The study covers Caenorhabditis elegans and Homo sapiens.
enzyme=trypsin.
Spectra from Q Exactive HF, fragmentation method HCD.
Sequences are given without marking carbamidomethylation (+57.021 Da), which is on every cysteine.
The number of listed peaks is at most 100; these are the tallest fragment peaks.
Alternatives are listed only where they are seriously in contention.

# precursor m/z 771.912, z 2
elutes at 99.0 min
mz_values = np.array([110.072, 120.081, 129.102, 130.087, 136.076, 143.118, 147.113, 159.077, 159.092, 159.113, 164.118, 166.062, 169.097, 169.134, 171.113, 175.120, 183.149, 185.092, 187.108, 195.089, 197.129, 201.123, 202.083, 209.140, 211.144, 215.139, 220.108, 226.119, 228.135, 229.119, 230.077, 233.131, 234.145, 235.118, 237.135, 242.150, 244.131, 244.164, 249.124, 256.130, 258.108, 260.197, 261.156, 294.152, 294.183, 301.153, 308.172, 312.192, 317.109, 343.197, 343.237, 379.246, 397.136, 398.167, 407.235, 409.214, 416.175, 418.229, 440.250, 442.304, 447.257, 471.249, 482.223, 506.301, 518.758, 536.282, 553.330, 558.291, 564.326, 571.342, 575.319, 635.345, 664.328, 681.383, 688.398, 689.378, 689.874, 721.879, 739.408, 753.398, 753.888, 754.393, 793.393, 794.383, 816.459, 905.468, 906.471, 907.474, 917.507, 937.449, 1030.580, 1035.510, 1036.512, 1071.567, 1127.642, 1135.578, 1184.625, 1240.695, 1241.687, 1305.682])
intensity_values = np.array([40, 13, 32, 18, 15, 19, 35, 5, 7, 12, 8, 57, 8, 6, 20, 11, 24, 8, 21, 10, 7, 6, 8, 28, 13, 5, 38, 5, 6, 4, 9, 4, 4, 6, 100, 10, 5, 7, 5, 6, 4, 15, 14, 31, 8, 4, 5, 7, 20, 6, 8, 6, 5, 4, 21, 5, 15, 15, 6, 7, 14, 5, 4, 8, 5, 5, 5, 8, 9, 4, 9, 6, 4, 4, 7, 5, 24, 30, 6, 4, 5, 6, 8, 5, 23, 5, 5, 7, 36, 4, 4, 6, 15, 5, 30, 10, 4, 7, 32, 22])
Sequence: VSNDPITGAIQSVNK
ID confidence: high
Calculated mass: 1541.8049 Da
Intensity explained: 29%
Bond coverage: 10 of 14
Protein: Alpha-mannosidase (aman-3, O01574)
Species: Caenorhabditis elegans
Observed mass: 1541.809 Da
What each peak is:
mz,ion
129.102,y1-H2O
130.087,y1-NH3
147.113,y1
159.113,a2
169.097,b2-H2O
187.108,b2
242.150,internal GAI
244.131,y2-NH3
261.156,y2
294.183,internal PIT-H2O
301.153,b3
312.192,internal PIT
317.109,internal SND
343.197,y3-NH3
398.167,b4-H2O
416.175,b4
440.250,internal PITGA
447.257,y4
558.291,y5-NH3
564.326,y11^2+
575.319,y5
688.398,y6
816.459,y8
917.507,y9
1127.642,y11